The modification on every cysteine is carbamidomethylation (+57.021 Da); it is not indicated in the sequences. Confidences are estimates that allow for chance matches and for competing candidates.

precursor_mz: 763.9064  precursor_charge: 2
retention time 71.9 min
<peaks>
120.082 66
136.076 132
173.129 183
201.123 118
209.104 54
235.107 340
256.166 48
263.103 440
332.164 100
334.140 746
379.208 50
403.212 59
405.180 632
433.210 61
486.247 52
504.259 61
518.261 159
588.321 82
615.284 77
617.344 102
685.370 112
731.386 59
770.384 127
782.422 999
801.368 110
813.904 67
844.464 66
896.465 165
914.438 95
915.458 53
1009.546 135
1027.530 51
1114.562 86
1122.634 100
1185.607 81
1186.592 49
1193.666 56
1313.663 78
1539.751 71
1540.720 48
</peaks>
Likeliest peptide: DFAAIINPPHATIF
Confidence: 0.99
Mods: none; Elemental formula: C73H107N17O19; Backbone bonds with an ion: 8 of 13; Measured neutral mass: 1525.798 Da
Labelled peaks:
<peaks>
120.082 66 "Imm-F"
136.076 132 "?"
173.129 183 "?"
201.123 118 "?"
209.104 54 "internal HA"
235.107 340 "a2"
256.166 48 "internal AAI"
263.103 440 "b2"
332.164 100 "?"
334.140 746 "b3"
379.208 50 "?"
403.212 59 "internal PPHA"
405.180 632 "b4"
433.210 61 "?"
486.247 52 "?"
504.259 61 "internal PPHAT"
518.261 159 "b5"
588.321 82 "y5"
615.284 77 "?"
617.344 102 "internal PPHATI"
685.370 112 "y6"
731.386 59 "?"
770.384 127 "?"
782.422 999 "y7"
801.368 110 "?"
813.904 67 "?"
844.464 66 "?"
896.465 165 "y8"
914.438 95 "?"
915.458 53 "?"
1009.546 135 "y9"
1027.530 51 "?"
1114.562 86 "?"
1122.634 100 "y10"
1185.607 81 "?"
1186.592 49 "?"
1193.666 56 "y11"
1313.663 78 "?"
1539.751 71 "?"
1540.720 48 "?"
</peaks>

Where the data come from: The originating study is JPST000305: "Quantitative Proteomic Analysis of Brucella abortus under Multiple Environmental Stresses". Sampled organism(s): Brucella abortus. Conditions of this sample: strain: 104-M; material: cells. Proteins were subjected to digestion with trypsin. Instrument = Q Exactive.